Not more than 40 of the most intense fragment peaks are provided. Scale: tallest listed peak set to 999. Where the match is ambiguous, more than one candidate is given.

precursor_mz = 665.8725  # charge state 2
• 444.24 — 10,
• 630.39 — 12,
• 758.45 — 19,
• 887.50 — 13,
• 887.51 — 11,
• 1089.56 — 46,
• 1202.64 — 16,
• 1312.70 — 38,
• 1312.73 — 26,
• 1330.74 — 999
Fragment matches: y6 at 630.39 | y7 +Q at 758.45 | y8 +E at 887.50 | y10 +SD at 1089.56 | y11 +L at 1202.64 | b4 at 444.24 | parent at 1330.74
Plausible peptides: {"KLSDEQSALIAR": "90%"}
Modifications: none | Theoretical neutral mass: 1329.7252 Da | Precursor error: +3.9 ppm | Intensity explained: 94% | Bond coverage: 5 of 11 | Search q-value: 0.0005 | Protein match: Uncharacterized protein (A0A6M4B9T0) | Stretches of unproven order: S3-D4, S7-R12

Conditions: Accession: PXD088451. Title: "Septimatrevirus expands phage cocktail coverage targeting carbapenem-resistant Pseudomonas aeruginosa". The protein sample was treated with trypsin for digestion. Acquisition instrument: timsTOF HT.